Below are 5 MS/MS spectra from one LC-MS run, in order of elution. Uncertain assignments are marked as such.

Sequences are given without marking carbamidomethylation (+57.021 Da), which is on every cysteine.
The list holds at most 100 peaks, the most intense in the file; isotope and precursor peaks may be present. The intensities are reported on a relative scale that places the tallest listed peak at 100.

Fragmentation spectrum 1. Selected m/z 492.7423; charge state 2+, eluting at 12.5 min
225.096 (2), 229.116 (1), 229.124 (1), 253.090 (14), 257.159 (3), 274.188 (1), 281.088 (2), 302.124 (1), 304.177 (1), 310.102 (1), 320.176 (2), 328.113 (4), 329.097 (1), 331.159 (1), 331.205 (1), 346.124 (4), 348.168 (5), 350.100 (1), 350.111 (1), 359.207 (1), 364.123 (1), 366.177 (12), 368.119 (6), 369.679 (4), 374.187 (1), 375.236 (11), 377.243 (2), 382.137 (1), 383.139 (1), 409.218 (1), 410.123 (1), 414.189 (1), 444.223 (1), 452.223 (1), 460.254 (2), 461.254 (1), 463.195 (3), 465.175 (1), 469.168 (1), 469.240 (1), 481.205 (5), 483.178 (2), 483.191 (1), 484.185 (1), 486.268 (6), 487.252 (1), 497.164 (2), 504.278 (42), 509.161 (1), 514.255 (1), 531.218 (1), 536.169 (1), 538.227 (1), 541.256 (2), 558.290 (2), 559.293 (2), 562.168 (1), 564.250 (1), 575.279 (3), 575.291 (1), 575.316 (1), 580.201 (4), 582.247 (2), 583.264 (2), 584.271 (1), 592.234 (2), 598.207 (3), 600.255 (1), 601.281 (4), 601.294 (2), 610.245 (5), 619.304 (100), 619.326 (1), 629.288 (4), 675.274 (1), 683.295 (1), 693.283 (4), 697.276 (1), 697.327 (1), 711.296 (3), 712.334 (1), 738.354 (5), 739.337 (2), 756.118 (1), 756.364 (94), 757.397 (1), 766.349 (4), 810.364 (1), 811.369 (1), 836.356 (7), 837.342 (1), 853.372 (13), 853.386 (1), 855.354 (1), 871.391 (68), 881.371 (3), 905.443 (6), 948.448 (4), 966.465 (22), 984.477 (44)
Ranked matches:
1. LDHDETVR (99%)
Fragment assignments:
229.12 b2
257.16 y2-NH3
274.19 y2
328.11 DET-H2O internal
346.12 DET internal
348.17 b3-H2O
364.12 HDE-H2O internal
366.18 b3
368.12 DHD internal
369.68 y6-H2O(2+)
375.24 y3
382.14 HDE internal
463.20 b4-H2O
481.21 b4
486.27 y4-H2O
487.25 y4-NH3
497.16 DHDE internal
504.28 y4
592.23 b5-H2O
601.29 y5-H2O
610.25 b5
619.30 y5
683.30 a6
693.28 b6-H2O
711.30 b6
738.35 y6-H2O
739.34 y6-NH3
756.36 y6
810.36 b7
811.37 b7 13C
853.39 y7-H2O
871.39 y7
984.48 precursor

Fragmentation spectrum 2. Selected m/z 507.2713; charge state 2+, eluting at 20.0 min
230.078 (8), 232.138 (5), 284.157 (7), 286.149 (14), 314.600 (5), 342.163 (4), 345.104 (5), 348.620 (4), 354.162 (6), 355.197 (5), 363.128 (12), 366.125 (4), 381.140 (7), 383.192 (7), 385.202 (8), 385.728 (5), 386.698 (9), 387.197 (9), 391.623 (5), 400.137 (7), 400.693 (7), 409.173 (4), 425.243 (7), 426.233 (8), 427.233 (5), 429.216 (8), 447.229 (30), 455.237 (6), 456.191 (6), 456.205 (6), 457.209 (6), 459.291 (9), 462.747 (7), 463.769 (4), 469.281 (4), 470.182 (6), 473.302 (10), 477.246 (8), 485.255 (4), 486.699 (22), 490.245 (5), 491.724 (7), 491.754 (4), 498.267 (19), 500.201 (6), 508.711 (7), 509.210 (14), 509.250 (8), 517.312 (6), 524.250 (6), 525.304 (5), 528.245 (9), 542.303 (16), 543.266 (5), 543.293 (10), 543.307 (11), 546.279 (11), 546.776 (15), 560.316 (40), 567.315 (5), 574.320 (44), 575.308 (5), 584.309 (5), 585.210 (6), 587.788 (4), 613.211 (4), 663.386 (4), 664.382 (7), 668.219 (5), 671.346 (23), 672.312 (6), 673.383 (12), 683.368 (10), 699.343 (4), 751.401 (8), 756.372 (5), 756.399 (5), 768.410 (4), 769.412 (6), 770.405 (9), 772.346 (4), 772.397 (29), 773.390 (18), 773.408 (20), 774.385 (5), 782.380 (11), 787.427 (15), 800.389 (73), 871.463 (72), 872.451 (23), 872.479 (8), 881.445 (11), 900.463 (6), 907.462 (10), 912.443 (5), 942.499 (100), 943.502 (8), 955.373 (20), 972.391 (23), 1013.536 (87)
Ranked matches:
1. AAVTE[Dehydrated]INTGR (75%)
2. AAVT[Dehydrated]EINTGR (10%)
Fragment assignments for the first candidate:
232.14 y2
383.19 AVTE[Dehydrated] internal
386.70 y7(2+)
387.20 y7(2+) 13C
429.22 y4-H2O
447.23 y4
462.75 y9-H2O(2+)
498.27 precursor-H2O(2+)
542.30 y5-H2O
543.29 y5-NH3
543.31 y5-H2O 13C
560.32 y5
567.32 b6
671.35 y6
772.40 y7
871.46 y8
942.50 y9
943.50 y9 13C
1013.54 precursor

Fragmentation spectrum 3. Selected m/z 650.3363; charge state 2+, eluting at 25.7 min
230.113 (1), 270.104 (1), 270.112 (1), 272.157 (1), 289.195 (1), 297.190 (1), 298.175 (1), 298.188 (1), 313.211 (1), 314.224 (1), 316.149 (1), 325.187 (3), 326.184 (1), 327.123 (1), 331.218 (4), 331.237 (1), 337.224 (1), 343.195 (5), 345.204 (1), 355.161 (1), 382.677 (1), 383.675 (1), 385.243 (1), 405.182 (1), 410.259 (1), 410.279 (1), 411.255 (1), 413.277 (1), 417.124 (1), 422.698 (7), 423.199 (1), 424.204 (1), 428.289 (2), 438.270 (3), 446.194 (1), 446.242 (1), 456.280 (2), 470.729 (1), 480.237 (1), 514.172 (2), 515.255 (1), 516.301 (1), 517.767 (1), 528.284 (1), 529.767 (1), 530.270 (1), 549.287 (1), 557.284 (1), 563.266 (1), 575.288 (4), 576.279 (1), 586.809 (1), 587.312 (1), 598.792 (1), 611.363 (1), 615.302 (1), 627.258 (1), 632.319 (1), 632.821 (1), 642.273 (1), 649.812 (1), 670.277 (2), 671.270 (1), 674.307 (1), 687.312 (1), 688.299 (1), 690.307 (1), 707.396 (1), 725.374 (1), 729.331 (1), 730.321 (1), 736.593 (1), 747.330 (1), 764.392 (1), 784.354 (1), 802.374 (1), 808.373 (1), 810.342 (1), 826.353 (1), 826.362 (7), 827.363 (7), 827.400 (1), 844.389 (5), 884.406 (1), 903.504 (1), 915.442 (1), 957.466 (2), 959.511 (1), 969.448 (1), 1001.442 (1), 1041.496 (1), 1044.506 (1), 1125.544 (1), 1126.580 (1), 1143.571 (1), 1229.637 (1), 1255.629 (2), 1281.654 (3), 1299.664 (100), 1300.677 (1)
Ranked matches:
1. AGLTLPGDEDRR (90%)
Fragment assignments:
313.21 y2-H2O
325.19 b4-H2O
331.22 y2
343.20 b4
385.24 GLTL internal
417.12 GDED internal
422.70 y7(2+)
423.20 y7(2+) 13C
428.29 a5
438.27 b5-H2O
446.24 y3
456.28 b5
470.73 y8-NH3(2+)
514.17 PGDED internal
529.77 y9(2+)
557.28 y4-H2O
575.29 y4
670.28 PGDEDR internal
690.31 y5
725.37 b8
729.33 y6-H2O
730.32 y6-NH3
747.33 y6
827.36 y7-NH3
844.39 y7
957.47 y8
969.45 b10
1041.50 y9-NH3
1125.54 b11
1299.66 precursor
1300.68 precursor 13C

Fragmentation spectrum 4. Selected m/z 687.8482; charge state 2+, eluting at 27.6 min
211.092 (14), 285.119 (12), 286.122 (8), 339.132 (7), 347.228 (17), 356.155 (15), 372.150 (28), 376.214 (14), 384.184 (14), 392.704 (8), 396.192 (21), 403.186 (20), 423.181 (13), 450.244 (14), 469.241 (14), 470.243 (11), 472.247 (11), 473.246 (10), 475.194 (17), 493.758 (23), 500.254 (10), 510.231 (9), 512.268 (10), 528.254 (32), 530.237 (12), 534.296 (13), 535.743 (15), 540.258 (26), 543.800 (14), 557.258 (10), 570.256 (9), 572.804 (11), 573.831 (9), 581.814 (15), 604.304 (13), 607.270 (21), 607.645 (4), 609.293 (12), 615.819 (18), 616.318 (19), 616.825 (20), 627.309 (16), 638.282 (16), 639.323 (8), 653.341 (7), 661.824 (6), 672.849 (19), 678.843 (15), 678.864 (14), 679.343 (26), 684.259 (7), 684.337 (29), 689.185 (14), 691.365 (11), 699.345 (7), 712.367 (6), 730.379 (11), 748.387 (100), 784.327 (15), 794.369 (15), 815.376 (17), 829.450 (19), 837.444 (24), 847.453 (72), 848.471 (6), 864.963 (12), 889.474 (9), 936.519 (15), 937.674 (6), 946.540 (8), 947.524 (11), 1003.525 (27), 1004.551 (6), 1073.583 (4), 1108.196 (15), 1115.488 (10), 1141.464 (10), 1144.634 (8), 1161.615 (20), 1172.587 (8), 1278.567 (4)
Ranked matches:
1. SGS[Dehydrated]ASGVVGSAADSLK (50%)
2. S[Dehydrated]GSASGVVGSAADSLK (25%)
3. SGSAS[Dehydrated]GVVGSAADSLK (10%)
Fragment assignments for the first candidate:
285.12 b4
347.23 y3
372.15 b5
493.76 y11-NH3(2+)
510.23 b7-H2O
572.80 y13-NH3(2+)
609.29 b8-H2O
615.82 y14(2+)
616.32 y14(2+) 13C
616.83 y14(2+) 13C2
627.31 b8
678.84 precursor-H2O(2+)
679.34 precursor-NH3(2+)
684.34 b9
691.37 y7
730.38 y8-H2O
748.39 y8
829.45 y9-H2O
847.45 y9
1003.53 y11
1115.49 b14
1161.62 y13

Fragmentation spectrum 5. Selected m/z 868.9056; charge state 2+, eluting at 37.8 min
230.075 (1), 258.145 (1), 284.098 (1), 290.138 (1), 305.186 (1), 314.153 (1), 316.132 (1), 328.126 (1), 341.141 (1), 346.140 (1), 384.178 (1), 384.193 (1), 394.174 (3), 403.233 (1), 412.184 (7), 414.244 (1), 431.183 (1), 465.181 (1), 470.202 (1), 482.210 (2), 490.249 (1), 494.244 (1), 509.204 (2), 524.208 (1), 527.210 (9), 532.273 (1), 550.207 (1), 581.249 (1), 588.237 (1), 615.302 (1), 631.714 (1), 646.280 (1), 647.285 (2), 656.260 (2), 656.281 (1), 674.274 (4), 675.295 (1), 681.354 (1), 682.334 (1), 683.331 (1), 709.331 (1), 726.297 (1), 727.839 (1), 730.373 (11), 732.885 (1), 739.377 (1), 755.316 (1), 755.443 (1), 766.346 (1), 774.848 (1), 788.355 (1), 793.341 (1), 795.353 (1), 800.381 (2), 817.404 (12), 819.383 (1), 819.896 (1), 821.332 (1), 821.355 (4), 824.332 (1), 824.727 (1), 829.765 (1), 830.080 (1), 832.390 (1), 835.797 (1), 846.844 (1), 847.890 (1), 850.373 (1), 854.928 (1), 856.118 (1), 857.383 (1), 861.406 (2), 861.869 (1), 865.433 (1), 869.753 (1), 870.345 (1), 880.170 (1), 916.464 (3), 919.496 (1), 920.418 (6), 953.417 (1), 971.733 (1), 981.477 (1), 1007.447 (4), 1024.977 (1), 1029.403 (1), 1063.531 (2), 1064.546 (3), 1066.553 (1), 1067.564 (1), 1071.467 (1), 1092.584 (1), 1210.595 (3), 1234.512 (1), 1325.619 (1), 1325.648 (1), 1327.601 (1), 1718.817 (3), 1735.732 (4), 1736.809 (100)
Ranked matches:
1. PGGEADFFVSPETLDR (90%)
Fragment assignments:
341.14 b4
394.17 b5-H2O
403.23 y3
412.18 b5
509.20 b6-H2O
527.21 b6
532.27 y9(2+)
615.30 y5-H2O
646.28 a7
656.26 b7-H2O
674.27 b7
730.37 y6
800.38 y7-NH3
817.40 y7
821.36 b8
916.46 y8
920.42 b9
1007.45 b10
1063.53 y9
1210.60 y10
1325.65 y11
1736.81 precursor

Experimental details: Species: Caulobacter vibrioides NA1000. The study examines how Caulobacter vibrioides delivers copper to its aa3-type and cbb3-type cytochrome c oxidases, including the roles of the FixI ATPase, the PccA chaperone, CtaG and the outer membrane receptor TccA. Label-free proteomics compared whole-cell proteomes of wild type and Cu-trafficking or oxidase mutants, and of cells grown aerobically or microaerobically in PYE medium. The sample: strain: NA1000; material: whole cells. Proteins were digested with trypsin. Data were collected on timsTOF Pro.